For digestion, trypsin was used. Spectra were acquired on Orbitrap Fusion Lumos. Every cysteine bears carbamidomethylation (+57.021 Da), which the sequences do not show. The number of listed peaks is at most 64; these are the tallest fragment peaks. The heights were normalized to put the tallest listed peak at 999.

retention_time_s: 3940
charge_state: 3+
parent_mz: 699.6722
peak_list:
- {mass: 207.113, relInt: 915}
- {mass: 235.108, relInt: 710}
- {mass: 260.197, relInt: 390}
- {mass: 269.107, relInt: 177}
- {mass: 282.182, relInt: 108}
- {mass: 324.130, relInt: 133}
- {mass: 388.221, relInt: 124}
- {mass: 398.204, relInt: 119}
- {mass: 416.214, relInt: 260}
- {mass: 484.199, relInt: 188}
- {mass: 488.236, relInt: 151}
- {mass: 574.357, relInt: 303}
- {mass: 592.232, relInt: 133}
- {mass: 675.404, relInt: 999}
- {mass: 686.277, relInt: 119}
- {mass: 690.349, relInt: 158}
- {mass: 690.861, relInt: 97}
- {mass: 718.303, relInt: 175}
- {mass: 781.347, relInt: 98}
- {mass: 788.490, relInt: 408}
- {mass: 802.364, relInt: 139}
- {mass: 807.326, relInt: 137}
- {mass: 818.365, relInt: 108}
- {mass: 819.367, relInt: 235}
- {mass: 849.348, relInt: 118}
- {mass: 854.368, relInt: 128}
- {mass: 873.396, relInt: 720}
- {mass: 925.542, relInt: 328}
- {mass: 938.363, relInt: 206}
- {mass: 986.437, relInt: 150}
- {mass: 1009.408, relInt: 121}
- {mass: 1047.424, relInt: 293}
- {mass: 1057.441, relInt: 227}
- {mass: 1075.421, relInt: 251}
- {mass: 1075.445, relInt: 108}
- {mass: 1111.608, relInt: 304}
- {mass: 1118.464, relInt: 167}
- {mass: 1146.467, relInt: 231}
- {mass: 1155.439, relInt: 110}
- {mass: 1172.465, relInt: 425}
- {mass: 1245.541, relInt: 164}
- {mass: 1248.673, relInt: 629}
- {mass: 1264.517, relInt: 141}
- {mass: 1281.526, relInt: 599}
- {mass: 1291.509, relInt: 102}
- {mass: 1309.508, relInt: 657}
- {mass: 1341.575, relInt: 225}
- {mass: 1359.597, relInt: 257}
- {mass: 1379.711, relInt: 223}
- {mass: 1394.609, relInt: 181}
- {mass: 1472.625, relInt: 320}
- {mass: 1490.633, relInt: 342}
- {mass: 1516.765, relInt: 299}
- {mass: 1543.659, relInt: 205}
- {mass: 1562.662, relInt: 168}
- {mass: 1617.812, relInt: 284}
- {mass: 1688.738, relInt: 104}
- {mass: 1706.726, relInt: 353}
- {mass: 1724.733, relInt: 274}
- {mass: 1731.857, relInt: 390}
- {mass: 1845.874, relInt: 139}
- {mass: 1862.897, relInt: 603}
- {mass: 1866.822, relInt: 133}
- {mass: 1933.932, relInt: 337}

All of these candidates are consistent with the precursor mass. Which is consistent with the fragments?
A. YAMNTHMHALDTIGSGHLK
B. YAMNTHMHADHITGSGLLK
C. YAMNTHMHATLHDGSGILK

YAMNTHMHADHITGSGLLK, labeled B. Matched b and y ions stand at 14 for A, 21 for B and 16 for C.

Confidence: almost certain, 99%
Labelled peaks: {"y2": 260.197, "y6": 574.357, "y7": 675.404, "y8": 788.490, "y9": 925.542, "y11": 1111.608, "y12": 1248.673, "y13": 1379.711, "y13²⁺": 690.349, "y14": 1516.765, "y15": 1617.812, "y16": 1731.857, "y17": 1862.897, "y18": 1933.932, "b2": 235.108, "b6": 718.303, "b7": 849.348, "b9": 1057.441, "b10": 1172.465, "b11": 1309.508, "b16": 1724.733, "y17-NH3": 1845.874, "b10-NH3": 1155.439, "b11-H2O": 1291.509, "b14-H2O": 1562.662, "b16-H2O": 1706.726, "b16-NH3²⁺": 854.368, "a2": 207.113, "a11": 1281.526, "int(HM)": 269.107, "int(HAD)": 324.130, "int(MNTH)": 484.199}